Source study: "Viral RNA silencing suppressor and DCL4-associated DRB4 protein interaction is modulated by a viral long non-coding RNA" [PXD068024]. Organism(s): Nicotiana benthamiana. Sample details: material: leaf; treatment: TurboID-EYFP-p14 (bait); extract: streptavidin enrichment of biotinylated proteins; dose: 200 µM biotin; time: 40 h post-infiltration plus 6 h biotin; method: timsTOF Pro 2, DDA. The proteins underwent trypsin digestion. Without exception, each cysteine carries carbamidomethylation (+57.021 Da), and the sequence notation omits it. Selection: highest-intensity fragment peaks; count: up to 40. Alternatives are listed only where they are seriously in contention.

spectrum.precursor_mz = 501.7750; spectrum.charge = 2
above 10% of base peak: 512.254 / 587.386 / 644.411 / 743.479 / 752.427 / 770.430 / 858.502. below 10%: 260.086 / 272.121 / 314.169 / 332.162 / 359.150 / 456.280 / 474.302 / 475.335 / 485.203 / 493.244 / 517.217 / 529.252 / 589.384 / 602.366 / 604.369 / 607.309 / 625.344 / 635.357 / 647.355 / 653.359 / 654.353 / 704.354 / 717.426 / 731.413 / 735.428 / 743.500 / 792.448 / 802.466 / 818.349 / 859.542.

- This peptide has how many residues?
  The peptide is 10 residues long.

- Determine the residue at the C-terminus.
  R = arginine.

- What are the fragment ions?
  b(3) 260.086
internal GDV 272.121
b(4) 359.150
y(4) 474.302
b(6) 529.252
y(5) 587.386
y(6) 644.411
y(7) 743.479
y(8) 858.502

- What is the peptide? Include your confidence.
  {"SGDVGLSVLR": "highly likely, 90%"}

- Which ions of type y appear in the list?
  y4, y5, y6, y7 and y8.